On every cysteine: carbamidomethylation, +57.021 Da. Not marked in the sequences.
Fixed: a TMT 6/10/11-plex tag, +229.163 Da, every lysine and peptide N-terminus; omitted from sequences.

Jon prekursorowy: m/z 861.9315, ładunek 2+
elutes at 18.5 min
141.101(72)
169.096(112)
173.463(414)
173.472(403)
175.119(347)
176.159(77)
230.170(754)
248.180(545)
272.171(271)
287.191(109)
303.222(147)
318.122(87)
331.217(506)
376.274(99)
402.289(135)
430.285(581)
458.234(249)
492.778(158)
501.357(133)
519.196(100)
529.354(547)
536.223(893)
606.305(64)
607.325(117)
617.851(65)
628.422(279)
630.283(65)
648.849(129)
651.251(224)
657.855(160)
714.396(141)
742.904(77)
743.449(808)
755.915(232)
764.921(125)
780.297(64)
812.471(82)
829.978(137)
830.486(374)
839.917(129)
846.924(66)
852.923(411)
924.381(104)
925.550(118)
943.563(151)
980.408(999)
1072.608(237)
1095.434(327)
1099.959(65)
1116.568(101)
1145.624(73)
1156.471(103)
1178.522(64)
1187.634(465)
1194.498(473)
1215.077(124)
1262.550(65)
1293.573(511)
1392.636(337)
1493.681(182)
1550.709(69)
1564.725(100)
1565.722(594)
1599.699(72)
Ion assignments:
| m/z | ion |
|---|---|
| 175.12 | y1 +R |
| 536.22 | y4 +NSC |
| 651.25 | y5 +D |
| 780.30 | y6 +E |
| 980.41 | y8 +SI |
| 1095.43 | y9 +D |
| 1194.50 | y10 +V |
| 1293.57 | y11 +V |
| 1392.64 | y12 +V |
| 331.22 | b1 +T |
| 430.29 | b2 +V |
| 529.35 | b3 +V |
| 628.42 | b4 +V |
| 743.45 | b5 +D |
| 830.49 | b6 +S |
| 943.56 | b7 +I |
| 1072.61 | b8 +E |
| 1187.63 | b9 +D |
| 318.12 | y2-NH3 |
| 519.20 | y4-NH3 |
| 812.47 | b6-H2O |
| 925.55 | b7-H2O |
| 303.22 | a1 |
| 402.29 | a2 |
| 501.36 | a3 |
| 852.92 | parent-H2O^2 |
| 230.17 | tag ion |
Putative peptide: TVVVDSIEDNSCR
Assignment confidence: 99%
Formula: C67[13C]4H120N19[15N]O27S
Calculated mass: 1721.8457 Da
Mass error: +1.6 ppm
Share of listed intensity explained: 64%
Bonds covered: 10 of 12
Organism: Chaetomium thermophilum
Specificity: one end was not made by the enzyme
Order taken from the database: N10-C12

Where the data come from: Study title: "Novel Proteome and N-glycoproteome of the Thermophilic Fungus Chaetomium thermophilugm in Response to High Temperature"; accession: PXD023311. Source species: Thermochaetoides thermophila. The proteins underwent trypsin digestion. Mass spectrometer Q Exactive Plus, fragmentation HCD.